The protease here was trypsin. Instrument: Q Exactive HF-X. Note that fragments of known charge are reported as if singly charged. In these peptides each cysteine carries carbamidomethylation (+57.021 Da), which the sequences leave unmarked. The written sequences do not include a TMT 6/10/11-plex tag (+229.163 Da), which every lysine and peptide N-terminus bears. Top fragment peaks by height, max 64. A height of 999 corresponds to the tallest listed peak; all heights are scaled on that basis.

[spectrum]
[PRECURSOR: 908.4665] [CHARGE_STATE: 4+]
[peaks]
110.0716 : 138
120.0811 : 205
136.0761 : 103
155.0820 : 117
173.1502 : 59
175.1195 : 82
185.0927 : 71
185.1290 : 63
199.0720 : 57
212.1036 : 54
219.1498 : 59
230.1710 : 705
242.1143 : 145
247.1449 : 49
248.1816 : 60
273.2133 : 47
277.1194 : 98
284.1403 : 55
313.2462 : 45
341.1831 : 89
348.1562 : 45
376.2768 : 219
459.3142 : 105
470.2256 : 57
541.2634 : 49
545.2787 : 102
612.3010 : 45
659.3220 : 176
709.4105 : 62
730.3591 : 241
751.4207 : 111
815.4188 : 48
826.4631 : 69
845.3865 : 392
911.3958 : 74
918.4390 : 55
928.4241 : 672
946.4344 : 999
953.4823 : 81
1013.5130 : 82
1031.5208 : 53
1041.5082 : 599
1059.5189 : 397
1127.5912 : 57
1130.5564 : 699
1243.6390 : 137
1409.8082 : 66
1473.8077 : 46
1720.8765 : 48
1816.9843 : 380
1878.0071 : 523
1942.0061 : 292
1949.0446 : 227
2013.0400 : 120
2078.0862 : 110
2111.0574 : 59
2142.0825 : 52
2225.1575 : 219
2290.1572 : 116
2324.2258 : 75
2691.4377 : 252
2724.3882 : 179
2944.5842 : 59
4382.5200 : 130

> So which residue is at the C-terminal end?
The residue is lysine (K).

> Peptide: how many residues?
26 residues.

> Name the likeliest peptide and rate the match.
AEDNADTLALVFEAPNQEKVSDYEM[Oxidation]K - 99%

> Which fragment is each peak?
  376.28 y1+ +K
  815.42 y4+ +YEM[Oxidation]
  1473.81 y8+
  1942.01 y12+
  2013.04 y13+ +A
  2142.08 y14+ +E
  545.28 b3+ +AED
  659.32 b4+ +N
  730.36 b5+ +A
  845.39 b6+ +D
  946.43 b7+ +T
  1059.52 b8+ +L
  1130.56 b9+ +A
  1243.64 b10+ +L
  459.31 y2-CH4SO+
  751.42 y4-CH4SO+
  953.48 y6-CH4SO+
  1409.81 y8-CH4SO+
  1878.01 y12-CH4SO+
  1949.04 y13-CH4SO+
  2078.09 y14-CH4SO+
  2225.16 y15-CH4SO+
  2324.23 y16-CH4SO+
  928.42 b7-H2O+
  1041.51 b8-H2O+
  273.21 a1+
  918.44 a7+
  1031.52 a8+
  185.13 LA internal
  212.10 PN internal
  219.15 VF-CO internal
  247.14 VF internal
  277.12 FE internal
  348.16 FEA internal
  826.46 PNQEK internal
  120.08 immonium F
  136.08 immonium Y
  230.17 cleaved tag

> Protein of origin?
Proliferating cell nuclear antigen (PCNA, P12004), residues 92 to 117.